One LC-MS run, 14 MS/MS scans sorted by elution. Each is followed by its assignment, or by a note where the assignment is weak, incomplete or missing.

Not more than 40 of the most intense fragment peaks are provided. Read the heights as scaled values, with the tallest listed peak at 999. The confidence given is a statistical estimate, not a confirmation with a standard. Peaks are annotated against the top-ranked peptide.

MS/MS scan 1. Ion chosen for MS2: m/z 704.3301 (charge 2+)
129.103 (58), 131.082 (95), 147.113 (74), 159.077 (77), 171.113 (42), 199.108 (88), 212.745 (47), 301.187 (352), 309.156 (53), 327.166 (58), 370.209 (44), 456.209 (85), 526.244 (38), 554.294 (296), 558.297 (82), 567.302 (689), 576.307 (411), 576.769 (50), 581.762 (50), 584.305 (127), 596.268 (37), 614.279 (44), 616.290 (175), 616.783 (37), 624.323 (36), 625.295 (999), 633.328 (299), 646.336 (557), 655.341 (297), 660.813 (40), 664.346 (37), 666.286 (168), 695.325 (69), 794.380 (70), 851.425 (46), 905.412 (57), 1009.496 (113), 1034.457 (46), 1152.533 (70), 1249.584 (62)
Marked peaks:
y1 +K: 147.113
y3 +PG: 301.187
y6 +PTS[Phospho]: 666.286
y7 +K: 794.380
y9++ +QE: 526.244
y10 +T: 1152.533
y10++: 576.769
y11 +P: 1249.584
y11++: 625.295
y12++ +A: 660.813
b2 +SA: 159.077
b6: 614.279
y1-H2O: 129.103
y4-H3PO4: 370.209
y8-H2O: 905.412
y9-NH3: 1034.457
y11-H3PO4++: 576.307
y11-H2O++: 616.290
y11-NH3++: 616.783
b6-H2O: 596.268
b10-H3PO4: 1009.496
a2: 131.082
parent-H3PO4++: 655.341
parent-H2O++: 695.325
int(PT-CO): 171.113
int(PT): 199.108
int(PTQ-H2O): 309.156
int(PTQ): 327.166
int(PTQE): 456.209
int(PTQEK): 584.305
ID: SAPTQEKPTS[Phospho]PGK - high, 95%
PTMs: phosphorylation on S10
Mass error: +1.0 ppm
Neutral mass: 1406.646 Da
Peptide ends: one end was not made by the enzyme
Order not fixed by the main ion series: Q5-E6, P8-S10, P11-G12

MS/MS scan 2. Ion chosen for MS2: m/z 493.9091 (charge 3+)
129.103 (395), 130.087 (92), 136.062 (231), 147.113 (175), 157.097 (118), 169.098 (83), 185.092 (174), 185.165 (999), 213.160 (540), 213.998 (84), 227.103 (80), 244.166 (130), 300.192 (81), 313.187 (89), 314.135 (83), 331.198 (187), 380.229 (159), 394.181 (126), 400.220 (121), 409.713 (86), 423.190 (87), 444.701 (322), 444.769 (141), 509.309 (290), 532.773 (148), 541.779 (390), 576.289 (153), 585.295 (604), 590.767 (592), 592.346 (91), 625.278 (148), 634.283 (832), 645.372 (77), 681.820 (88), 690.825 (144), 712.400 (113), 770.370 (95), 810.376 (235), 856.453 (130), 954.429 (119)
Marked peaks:
y1 +K: 147.113
y3 +PS: 331.198
y7: 810.376
y9 +GS: 954.429
y11++ +PE: 590.767
y11+++: 394.181
y12++ +S: 634.283
y12+++: 423.190
y13++ +L: 690.825
b2 +VL: 213.160
b3 +S: 300.192
y1-H2O: 129.103
y1-NH3: 130.087
y3-H2O: 313.187
y3-H2O++: 157.097
y4-H3PO4: 400.220
y7-H3PO4: 712.400
y9-H3PO4: 856.453
y11-H3PO4++: 541.779
y12-H3PO4++: 585.295
y12-H2O++: 625.278
y13-H2O++: 681.820
a2: 185.165
int(SP): 185.092
int(PE): 227.103
int(SPE): 314.135
ID: VLSPEGSPSKS[Phospho]PSK - high, 95%
PTMs: phosphorylation on S11
Mass error: +2.5 ppm
Neutral mass: 1478.705 Da
Peptide ends: one end was not made by the enzyme
Order not fixed by the main ion series: P4-E5, G6-S7, P8-S11, P12-S13

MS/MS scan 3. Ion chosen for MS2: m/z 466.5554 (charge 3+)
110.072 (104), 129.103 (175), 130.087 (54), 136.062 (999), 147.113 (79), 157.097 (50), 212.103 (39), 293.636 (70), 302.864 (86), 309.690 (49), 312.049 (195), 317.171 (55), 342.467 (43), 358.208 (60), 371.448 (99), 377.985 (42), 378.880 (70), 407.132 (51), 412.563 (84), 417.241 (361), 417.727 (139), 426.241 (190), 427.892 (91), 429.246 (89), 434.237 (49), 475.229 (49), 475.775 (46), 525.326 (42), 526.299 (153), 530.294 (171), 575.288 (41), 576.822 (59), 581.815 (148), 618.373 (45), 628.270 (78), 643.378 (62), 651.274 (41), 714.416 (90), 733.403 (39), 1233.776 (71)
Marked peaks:
y1 +K: 147.113
y5: 628.270
y8++ +HAI: 475.229
y10++ +TV: 575.288
b5++: 293.636
y1-H2O: 129.103
y1-NH3: 130.087
y3-H3PO4: 358.208
y4-H3PO4: 429.246
y5-H3PO4: 530.294
y6-H3PO4: 643.378
y7-H3PO4: 714.416
y8-H3PO4++: 426.241
y9-H3PO4++: 475.775
y10-H3PO4++: 526.299
y11-H3PO4++: 576.822
immonium H: 110.072
ID: M[Oxidation]TTVHAITAT[Phospho]QK - high, 95%
PTMs: oxidation on M1 and phosphorylation on T10
Mass error: +1.6 ppm
Neutral mass: 1396.644 Da
Peptide ends: one end was not made by the enzyme
Order not fixed by the main ion series: M1-T2, T3-V4, A6-I7, T8-Q11

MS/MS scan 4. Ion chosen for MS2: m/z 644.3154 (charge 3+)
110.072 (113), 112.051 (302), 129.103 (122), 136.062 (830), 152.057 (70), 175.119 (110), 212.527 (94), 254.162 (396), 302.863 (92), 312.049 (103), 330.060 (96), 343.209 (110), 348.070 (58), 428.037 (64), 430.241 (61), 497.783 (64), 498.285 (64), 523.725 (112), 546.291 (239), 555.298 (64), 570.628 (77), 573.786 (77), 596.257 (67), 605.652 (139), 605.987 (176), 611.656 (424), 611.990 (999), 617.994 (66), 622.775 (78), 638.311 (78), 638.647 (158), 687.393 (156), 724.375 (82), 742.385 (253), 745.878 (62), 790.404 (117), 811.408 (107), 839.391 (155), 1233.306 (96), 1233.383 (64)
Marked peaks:
y1 +R: 175.119
y3 +PA: 343.209
y4 +S: 430.241
y7 +PSQ: 742.385
y9++ +HS[Phospho]: 523.725
y11++ +PT: 622.775
y16++: 839.391
b2 +PR: 254.162
b7: 687.393
y7-H2O: 724.375
y8-H3PO4: 811.408
y11-H3PO4++: 573.786
y16-H3PO4++: 790.404
b11-H3PO4++: 546.291
b15-H3PO4++: 745.878
parent-H3PO4+++: 611.656
parent-H2O+++: 638.311
immonium H: 110.072
parent-H2O+++ isotope: 638.647
ID: PRPPPAAPTHS[Phospho]PSQSPAR - high, 90%
PTMs: phosphorylation on S11
Mass error: +1.7 ppm
Neutral mass: 1929.924 Da
Order not fixed by the main ion series: P1-R2, P3-A7, P8-T9, H10-S11, P12-Q14, P16-A17

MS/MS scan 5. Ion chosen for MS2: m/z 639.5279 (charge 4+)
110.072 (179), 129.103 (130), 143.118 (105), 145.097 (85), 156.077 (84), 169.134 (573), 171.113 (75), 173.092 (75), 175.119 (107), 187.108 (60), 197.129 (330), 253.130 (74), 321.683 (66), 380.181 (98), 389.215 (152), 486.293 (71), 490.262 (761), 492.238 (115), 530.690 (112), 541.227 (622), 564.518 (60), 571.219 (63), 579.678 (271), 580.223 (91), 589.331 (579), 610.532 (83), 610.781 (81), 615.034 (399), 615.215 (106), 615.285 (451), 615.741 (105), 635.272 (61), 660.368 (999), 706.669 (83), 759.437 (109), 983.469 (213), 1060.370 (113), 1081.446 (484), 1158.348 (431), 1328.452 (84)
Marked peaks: nothing assigned
ID: none found
Neutral mass: 2554.082 Da

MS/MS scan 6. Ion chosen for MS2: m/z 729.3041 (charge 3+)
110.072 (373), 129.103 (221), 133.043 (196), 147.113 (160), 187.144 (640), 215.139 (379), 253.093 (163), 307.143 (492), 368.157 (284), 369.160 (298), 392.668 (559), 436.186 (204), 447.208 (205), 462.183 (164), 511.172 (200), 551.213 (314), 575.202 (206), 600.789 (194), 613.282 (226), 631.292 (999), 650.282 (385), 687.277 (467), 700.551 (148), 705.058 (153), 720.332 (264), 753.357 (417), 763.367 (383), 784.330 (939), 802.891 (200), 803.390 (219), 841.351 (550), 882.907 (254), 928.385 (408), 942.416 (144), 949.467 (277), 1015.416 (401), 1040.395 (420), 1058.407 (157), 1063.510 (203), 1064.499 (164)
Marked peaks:
y6: 687.277
y7 +P: 784.330
y7++: 392.668
y8 +G: 841.351
y9 +S: 928.385
y10 +S: 1015.416
b2 +TL: 215.139
b10: 1058.407
y7-CH4SO: 720.332
y11-CH4SO: 1064.499
b10-H2O: 1040.395
a2: 187.144
immonium H: 110.072
ID: TLSQS[Phospho]SESGTLSSGPPGHTM[Oxidation]E - very low, 20%; or TLSQSS[Phospho]ESGTLSSGPPGHTM[Oxidation]E - very low, 20%; or TLS[Phospho]QSSESGTLSSGPPGHTM[Oxidation]E - very low, 20%; or TLSQSSES[Phospho]GTLSSGPPGHTM[Oxidation]E - very low, 20%; or anything else - very low, 20%
The peaks do not settle the modification site.
Neutral mass: 2184.890 Da

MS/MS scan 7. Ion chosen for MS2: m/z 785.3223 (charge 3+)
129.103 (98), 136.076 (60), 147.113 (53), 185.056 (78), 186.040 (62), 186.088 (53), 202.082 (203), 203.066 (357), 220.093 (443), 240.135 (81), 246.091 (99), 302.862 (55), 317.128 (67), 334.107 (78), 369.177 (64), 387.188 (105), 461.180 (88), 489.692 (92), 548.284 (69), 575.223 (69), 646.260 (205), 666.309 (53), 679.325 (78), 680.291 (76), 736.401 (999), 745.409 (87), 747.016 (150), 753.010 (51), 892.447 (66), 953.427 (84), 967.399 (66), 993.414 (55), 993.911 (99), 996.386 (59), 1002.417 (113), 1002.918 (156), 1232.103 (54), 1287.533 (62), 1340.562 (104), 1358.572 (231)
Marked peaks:
y2 +NS: 220.093
y9: 996.386
b3 +EKE: 387.188
b12: 1287.533
b13 +A: 1358.572
b19++: 1002.417
y2-H2O: 202.082
y2-NH3: 203.066
y3-NH3: 334.107
b2-H2O: 240.135
b3-H2O: 369.177
b6-H2O: 666.309
b9-NH3: 967.399
b13-H2O: 1340.562
b19-H3PO4++: 953.427
b19-H2O++: 993.414
b19-NH3++: 993.911
int(NA): 186.088
int(MN): 246.091
int(NAM): 317.128
int(PS[Phospho]PV): 461.180
int(PS[Phospho]PVN): 575.223
int(PS[Phospho]PVNA): 646.260
b19++ isotope: 1002.918
ID: EKEPAEGNESSEAPS[Phospho]PVNAMNS - low, 60%; or anything else - low, 40%
Neutral mass: 2352.945 Da

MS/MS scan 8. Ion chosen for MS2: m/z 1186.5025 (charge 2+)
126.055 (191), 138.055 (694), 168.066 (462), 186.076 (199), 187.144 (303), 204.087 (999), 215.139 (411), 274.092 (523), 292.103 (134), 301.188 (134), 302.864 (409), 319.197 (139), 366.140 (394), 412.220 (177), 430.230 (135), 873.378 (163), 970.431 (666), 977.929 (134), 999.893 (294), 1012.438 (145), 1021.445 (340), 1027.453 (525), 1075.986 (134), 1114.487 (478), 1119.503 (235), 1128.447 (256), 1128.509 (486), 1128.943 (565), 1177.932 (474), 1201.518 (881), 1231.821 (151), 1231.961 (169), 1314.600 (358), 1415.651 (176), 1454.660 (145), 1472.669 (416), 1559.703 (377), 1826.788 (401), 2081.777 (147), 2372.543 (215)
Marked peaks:
y8: 873.378
y9 +P: 970.431
y10 +G: 1027.453
y11 +S: 1114.487
y12 +S: 1201.518
y13 +L: 1314.600
y14 +T: 1415.651
y15 +G: 1472.669
y16 +S: 1559.703
b2 +TL: 215.139
b4 +SQ: 430.230
y15-H2O: 1454.660
b4-H2O: 412.220
a2: 187.144
ID: TLSQS[Phospho]SESGTLSSGPPGHTM[Oxidation]EVS - moderate, 65%; or TLSQSS[Phospho]ESGTLSSGPPGHTM[Oxidation]EVS - very low, 20%; or TLSQS[Phospho]SESGTLSSGPP[Oxidation]GHTMEVS - very low, 10%
The peaks do not settle the modification site.
Neutral mass: 2370.990 Da

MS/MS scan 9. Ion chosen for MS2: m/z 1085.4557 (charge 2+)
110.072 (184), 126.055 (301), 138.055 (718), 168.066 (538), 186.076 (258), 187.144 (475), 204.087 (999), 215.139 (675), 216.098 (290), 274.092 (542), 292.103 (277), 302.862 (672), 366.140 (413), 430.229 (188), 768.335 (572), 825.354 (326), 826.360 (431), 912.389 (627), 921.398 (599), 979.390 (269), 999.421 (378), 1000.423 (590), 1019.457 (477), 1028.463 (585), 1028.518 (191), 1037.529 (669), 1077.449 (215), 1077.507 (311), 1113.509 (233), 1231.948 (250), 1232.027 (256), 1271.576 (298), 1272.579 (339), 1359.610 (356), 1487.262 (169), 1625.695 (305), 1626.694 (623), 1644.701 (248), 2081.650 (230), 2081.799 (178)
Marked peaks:
y7: 768.335
y8 +G: 825.354
y9 +S: 912.389
y10 +S: 999.421
b2 +TL: 215.139
b4 +SQ: 430.229
a2: 187.144
immonium H: 110.072
ID: TLSQSSES[Phospho]GTLSSGPPGHTME - very low, 30%; or TLSQS[Phospho]SESGTLSSGPPGHTME - very low, 20%; or TLSQSS[Phospho]ESGTLSSGPPGHTME - very low, 20%; or TLSQSSESGT[Phospho]LSSGPPGHTME - very low, 15%
The peaks do not settle the modification site.
Neutral mass: 2168.897 Da

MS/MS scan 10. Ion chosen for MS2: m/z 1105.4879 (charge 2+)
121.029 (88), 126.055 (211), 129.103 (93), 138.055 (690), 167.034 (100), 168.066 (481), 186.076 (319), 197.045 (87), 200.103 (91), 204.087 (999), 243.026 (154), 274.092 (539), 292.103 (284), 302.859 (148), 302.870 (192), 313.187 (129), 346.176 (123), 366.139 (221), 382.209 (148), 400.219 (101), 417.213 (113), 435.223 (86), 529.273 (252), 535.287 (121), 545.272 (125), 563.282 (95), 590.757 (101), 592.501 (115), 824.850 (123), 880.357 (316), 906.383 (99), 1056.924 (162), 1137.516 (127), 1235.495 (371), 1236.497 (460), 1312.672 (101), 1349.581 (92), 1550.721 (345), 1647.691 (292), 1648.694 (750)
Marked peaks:
y4: 529.273
y7 +PSS[Phospho]: 880.357
y10 +PEE: 1235.495
y14: 1647.691
b3 +LAQ: 313.187
b4 +S: 400.219
b5 +Y: 563.282
y10-H3PO4: 1137.516
b4-H2O: 382.209
b5-H2O: 545.272
a5: 535.287
y10 isotope: 1236.497
ID: LAQSYPSDLPEEPSS[Phospho]PQER - moderate, 65%; or LAQSYPSDLPEEPS[Phospho]SPQER - very low, 25%
The peaks do not settle the modification site.
Neutral mass: 2208.961 Da

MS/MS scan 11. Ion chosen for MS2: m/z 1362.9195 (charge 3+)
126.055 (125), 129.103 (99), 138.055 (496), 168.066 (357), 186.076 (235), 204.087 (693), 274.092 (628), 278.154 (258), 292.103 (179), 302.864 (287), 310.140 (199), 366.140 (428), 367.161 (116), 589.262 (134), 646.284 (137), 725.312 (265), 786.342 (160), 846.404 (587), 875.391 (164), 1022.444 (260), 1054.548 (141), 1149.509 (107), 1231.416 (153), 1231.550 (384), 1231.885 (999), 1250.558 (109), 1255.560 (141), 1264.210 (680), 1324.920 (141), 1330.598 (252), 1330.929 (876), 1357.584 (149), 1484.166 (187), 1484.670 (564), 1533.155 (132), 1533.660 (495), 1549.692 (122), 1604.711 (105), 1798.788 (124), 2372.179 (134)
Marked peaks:
y2 +MK: 278.154
y7: 846.404
y10 +TSD: 1149.509
y11 +T: 1250.558
y15: 1604.711
y28++: 1533.155
b11: 1022.444
y1-H2O: 129.103
y28-H3PO4++: 1484.166
b6-H2O: 589.262
b7-H2O: 646.284
b10-H2O: 875.391
b36-H3PO4++: 1798.788
y28-H3PO4++ isotope: 1484.670
ID: EPAPPN[Deamidated]GSAAEPPT[Phospho]EAASREENQAGPEATTSDPQDLDMK - low, 60%; or anything else - low, 40%
Neutral mass: 4085.737 Da

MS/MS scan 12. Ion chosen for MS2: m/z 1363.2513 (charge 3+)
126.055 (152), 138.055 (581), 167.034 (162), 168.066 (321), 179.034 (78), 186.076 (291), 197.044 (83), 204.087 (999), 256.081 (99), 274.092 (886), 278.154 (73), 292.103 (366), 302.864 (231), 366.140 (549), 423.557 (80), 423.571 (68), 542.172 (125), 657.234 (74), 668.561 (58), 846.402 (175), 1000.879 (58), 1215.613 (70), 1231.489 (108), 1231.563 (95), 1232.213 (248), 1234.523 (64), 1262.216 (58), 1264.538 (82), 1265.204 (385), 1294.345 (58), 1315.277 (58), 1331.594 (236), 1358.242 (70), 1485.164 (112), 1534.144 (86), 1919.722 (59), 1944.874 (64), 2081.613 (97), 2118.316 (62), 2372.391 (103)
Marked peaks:
y2 +MK: 278.154
y7: 846.402
ID: EPAPPN[Deamidated]GS[Phospho]AAEPPTEAASREENQAGPEATTSDPQDLDMK with an M+1 precursor - very low, 30%; or EPAPPNGSAAEPPTEAASREENQAGPEATTS[Phospho]DPQDLDMK with an M+2 precursor - very low, 10%; or EPAPPNGS[Phospho]AAEPPTEAASREEN[Deamidated]QAGPEATTSDPQDLDMK with an M+1 precursor - very low, 5%; or anything else - low, 55%
Neutral mass: 4086.732 Da (M+1 peak)

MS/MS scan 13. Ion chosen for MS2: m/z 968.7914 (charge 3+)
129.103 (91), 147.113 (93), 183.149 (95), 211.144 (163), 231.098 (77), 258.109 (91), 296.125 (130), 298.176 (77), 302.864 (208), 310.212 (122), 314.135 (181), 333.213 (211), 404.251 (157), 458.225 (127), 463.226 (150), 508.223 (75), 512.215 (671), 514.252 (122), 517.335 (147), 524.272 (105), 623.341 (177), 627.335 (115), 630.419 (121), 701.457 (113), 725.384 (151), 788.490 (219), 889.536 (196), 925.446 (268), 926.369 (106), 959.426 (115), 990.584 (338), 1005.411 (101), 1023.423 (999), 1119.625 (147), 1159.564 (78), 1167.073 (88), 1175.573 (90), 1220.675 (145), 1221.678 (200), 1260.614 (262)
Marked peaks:
y1 +K: 147.113
y3 +SV: 333.213
y4 +A: 404.251
y5 +L: 517.335
y6 +I: 630.419
y7 +A: 701.457
y8 +S: 788.490
y9 +T: 889.536
y10 +T: 990.584
y11 +E: 1119.625
y12 +T: 1220.675
y1-H2O: 129.103
y19-NH3++: 925.446
b3-H2O: 258.109
b5-H3PO4: 458.225
b8-H3PO4: 725.384
y12 isotope: 1221.678
ID: TSSLS[Phospho]PGLNTSNGDGSETETTSAILASVK - low, 50%; or TSS[Phospho]LSPGLNTSNGDGSETETTSAILASVK - very low, 10%; or TS[Phospho]SLSPGLNTSNGDGSETETTSAILASVK - very low, 10%; or TSSLSPGLNTSNGDGS[Phospho]ETETTSAILASVK - very low, 10%; or anything else - very low, 20%
The peaks do not settle the modification site.
Neutral mass: 2903.352 Da

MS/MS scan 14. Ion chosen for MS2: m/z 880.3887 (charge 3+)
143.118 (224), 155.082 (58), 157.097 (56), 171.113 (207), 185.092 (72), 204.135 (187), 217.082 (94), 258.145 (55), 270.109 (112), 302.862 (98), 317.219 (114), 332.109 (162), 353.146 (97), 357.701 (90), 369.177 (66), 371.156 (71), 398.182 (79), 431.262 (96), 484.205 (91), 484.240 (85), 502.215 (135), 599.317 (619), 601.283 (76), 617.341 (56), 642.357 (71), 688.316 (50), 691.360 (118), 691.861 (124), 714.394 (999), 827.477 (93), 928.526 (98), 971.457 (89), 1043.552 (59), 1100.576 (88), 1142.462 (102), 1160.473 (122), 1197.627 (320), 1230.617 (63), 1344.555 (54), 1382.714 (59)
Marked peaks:
y2 +GK: 204.135
y3 +L: 317.219
y4 +N: 431.262
y5 +W: 617.341
y6 +P: 714.394
y6++: 357.701
y7 +L: 827.477
y8 +T: 928.526
y9 +D: 1043.552
y10 +G: 1100.576
y11 +P: 1197.627
y11++: 599.317
y13++ +PS: 691.360
b2 +AV: 171.113
b3 +S: 258.145
b5 +ED: 502.215
b6 +V: 601.283
b7 +S: 688.316
b4-H2O: 369.177
b5-H2O: 484.205
b13-H3PO4: 1160.473
b15-H3PO4: 1344.555
a2: 143.118
int(PG): 155.082
int(SP-CO): 157.097
int(SP): 185.092
int(SE): 217.082
int(PGD): 270.109
int(SED): 332.109
int(PGDT): 371.156
int(PWN): 398.182
int(PGDTL): 484.240
y13++ isotope: 691.861
ID: AVSEDVSN[Deamidated]GS[Phospho]SGSPSPGDTLPWNLGK - high, 90%
PTMs: deamidation on N8 and phosphorylation on S10
Mass error: +0.3 ppm
Neutral mass: 2638.144 Da
Order not fixed by the main ion series: A1-V2, E4-D5, N8-S13, P14-S15, G25-K26

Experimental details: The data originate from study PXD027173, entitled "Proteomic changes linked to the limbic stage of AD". Species: Homo sapiens. Postmortem brain regions affected in the limbic stage of Alzheimer's disease (Braak III-IV) were compared with control brains by global proteomics, acetylation stoichiometry and phosphoproteomics. The regions are total hippocampus, CA1, entorhinal cortex and perirhinal cortex. Only 7 runs are deposited here, all from Alzheimer's disease tissue, mostly phosphoproteome runs. The peptides come from proteins digested with trypsin. For these measurements the instrument was Q Exactive HF and fragmentation was done by HCD.